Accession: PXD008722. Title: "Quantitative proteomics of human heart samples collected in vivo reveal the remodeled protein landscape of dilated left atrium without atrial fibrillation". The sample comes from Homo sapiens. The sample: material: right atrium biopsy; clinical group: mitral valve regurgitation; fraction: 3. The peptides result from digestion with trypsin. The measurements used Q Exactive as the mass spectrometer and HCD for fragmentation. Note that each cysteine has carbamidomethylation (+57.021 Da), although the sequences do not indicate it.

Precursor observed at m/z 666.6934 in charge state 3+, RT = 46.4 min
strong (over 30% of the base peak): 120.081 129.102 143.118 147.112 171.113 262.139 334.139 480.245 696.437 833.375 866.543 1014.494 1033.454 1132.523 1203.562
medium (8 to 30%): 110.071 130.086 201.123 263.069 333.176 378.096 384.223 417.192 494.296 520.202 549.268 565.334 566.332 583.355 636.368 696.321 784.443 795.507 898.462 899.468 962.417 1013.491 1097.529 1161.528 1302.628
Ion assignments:
mz,ion
147.112,y1
696.321,y6
833.375,y7
417.192,y7++
962.417,y8
1033.454,y9
1132.523,y10
1203.562,y11
1302.628,y12
583.355,b6
696.437,b7
795.507,b8
866.543,b9
129.102,y1-H2O
130.086,y1-NH3
566.332,b6-NH3
143.118,internal VA-CO
171.113,internal VA
334.139,internal GEF
384.223,internal ANVV
110.071,imm(H)
120.081,imm(F)
Putative peptide: KANVVALVAVAEHSGEFEK - almost certain
PTMs: none | Chemical formula: C89H144N24O28 | Calculated mass: 1997.0582 Da | Precursor mass error: +0.1 ppm | Explained intensity: 68% | Bond coverage: 9 of 18 | Source protein: Deoxyribonuclease TATDN3 (TATDN3, Q17R31) | Protein positions: 33-51